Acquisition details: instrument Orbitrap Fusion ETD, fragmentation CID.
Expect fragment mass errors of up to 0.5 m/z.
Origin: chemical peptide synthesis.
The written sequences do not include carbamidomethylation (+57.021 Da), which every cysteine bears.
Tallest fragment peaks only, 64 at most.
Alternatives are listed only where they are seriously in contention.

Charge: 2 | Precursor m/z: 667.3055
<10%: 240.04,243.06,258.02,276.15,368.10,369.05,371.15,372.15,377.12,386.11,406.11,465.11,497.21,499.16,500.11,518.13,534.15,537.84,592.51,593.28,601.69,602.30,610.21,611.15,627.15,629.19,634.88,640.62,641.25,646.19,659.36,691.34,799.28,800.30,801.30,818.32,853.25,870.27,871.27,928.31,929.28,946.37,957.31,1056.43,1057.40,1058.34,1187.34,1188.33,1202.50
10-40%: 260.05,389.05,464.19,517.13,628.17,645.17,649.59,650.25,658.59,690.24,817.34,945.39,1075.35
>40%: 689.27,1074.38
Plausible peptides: {"MQEQQPQSTEK": 0.99}
Modifications: none
Mass error: -1.1 ppm
Share of listed intensity explained: 80%
Backbone bonds with an ion: 9 of 10
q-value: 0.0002
Neutral mass: 1332.596 Da
Annotated peaks: 243.06 [b(2)-NH3], 258.02 [y(2)-H2O], 260.05 [b(2)], 377.12 [y(3)], 389.05 [b(3)], 464.19 [y(4)], 465.11 [y(4) iso1], 499.16 [b(4)-H2O], 500.11 [b(4)-NH3], 517.13 [b(4)], 518.13 [b(4) iso1], 601.69 [y(10)(2+)], 627.15 [b(5)-H2O], 628.17 [b(5)-NH3], 629.19 [b(5)-NH3 iso1], 645.17 [b(5)], 646.19 [b(5) iso1], 689.27 [y(6)], 690.24 [y(6) iso1], 799.28 [y(7)-H2O], 800.30 [y(7)-NH3], 801.30 [y(7)-NH3 iso1], 817.34 [y(7)], 818.32 [y(7) iso1], 870.27 [b(7)], 871.27 [b(7) iso1], 928.31 [y(8)-NH3], 929.28 [y(8)-NH3 iso1], 945.39 [y(8)], 946.37 [y(8) iso1], 957.31 [b(8)], 1056.43 [y(9)-H2O], 1058.34 [b(9)], 1074.38 [y(9)], 1075.35 [y(9) iso1], 1187.34 [b(10)], 1188.33 [b(10) iso1]